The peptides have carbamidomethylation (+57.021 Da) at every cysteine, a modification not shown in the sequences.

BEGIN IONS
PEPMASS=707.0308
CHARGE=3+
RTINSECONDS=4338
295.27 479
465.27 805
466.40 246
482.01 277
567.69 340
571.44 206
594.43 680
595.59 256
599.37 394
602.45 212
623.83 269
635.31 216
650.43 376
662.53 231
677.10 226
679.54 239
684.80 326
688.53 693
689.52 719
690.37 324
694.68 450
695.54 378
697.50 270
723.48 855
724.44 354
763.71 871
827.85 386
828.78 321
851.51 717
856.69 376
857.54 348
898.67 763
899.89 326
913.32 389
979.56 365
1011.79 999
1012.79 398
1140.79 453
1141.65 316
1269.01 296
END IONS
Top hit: TPMGIVLDALEQQEEGINR[Label:13C(6)] (prob. 99%)
PTMs: a heavy SILAC label on R19; Calculated monoisotopic mass: 2118.0722 Da; Cleavages seen: 10 of 18; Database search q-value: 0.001; Order not fixed by the main ion series: T1-V6, L7-A9, N18-R19
Fragment matches: 1011.79 -> b10; 763.71 -> b14^2; 723.48 -> y6; 465.27 -> y4; 898.67 -> b9; 851.51 -> y7; 594.43 -> y5; 295.27 -> y2; 1140.79 -> b11; 1012.79 -> b10 M+1; 599.37 -> b6; 913.32 -> b17^2; 827.85 -> b15^2; 856.69 -> b16^2; 979.56 -> y8; 724.44 -> y6 M+1; 1141.65 -> b11 M+1; 595.59 -> y5 M+1; 466.40 -> y4 M+1; 635.31 -> b12^2; 602.45 -> y10-18^2

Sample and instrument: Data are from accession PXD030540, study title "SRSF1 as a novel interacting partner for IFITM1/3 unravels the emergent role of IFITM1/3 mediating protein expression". The sample was taken from Homo sapiens. Experimental condition: strain: SiHa; material: cell lysate streptavidin pull-down eluate; time: 24 h after transfection; extract: streptavidin affinity purification; silac mix: SBP-IFITM1 pull-down vs SBP-empty vector pull-down. Enzyme used for proteolysis: trypsin. Precursors were fragmented using CID; instrument: LTQ Orbitrap Elite. Expect fragment mass errors of up to 0.5 m/z.